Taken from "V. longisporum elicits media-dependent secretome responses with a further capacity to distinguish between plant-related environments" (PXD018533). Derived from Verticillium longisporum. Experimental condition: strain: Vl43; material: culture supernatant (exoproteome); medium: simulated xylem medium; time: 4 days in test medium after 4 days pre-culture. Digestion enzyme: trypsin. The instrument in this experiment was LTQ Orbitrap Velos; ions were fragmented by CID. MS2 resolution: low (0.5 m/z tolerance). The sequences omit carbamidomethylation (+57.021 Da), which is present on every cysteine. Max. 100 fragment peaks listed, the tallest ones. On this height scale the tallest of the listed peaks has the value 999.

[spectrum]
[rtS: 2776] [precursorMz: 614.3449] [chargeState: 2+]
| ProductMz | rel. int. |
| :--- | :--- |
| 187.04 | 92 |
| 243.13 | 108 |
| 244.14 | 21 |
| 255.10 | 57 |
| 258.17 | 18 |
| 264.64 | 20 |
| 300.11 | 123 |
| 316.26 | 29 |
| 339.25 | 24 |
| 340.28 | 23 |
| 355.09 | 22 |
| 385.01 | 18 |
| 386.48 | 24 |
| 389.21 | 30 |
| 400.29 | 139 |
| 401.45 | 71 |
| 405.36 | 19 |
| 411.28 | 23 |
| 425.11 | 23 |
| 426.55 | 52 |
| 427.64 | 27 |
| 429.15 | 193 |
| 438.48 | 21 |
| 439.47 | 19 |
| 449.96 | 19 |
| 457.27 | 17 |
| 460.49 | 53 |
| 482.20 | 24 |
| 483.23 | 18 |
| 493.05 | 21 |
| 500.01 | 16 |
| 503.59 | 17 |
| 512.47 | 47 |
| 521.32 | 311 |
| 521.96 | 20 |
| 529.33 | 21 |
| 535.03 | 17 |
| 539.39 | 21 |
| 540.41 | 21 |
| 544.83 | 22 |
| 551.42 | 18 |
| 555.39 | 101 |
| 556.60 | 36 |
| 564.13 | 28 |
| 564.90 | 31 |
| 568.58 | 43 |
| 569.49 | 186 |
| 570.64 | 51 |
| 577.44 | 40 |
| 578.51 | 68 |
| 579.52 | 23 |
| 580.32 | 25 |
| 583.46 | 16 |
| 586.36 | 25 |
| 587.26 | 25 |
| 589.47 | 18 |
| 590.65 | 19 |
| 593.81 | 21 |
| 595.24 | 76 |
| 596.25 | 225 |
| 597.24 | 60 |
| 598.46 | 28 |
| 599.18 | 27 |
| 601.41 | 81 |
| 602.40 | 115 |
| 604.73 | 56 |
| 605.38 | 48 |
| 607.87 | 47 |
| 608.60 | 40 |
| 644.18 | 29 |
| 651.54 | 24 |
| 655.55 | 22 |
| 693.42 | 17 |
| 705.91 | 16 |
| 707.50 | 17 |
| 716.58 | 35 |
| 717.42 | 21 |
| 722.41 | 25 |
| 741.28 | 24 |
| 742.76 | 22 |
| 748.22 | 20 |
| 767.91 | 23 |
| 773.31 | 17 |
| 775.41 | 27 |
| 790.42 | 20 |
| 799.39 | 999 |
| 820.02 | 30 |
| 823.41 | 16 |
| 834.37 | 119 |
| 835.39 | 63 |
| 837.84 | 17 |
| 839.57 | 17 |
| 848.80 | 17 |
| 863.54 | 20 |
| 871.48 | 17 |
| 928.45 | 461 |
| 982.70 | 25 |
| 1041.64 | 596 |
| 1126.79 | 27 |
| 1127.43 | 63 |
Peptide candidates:
1. SVLEPLEAIEK 0.99
Explained intensity: 47%
Cleavages seen: 4 of 10
Observed mass: 1226.675 Da
Order not fixed by the main ion series: S1-V2, P5-A8, I9-K11
Fragment ions:
187.04 → b2
300.11 → b3
389.21 → y3
400.29 → y7^2
429.15 → b4
521.32 → y9^2
799.39 → y7
928.45 → y8
1041.64 → y9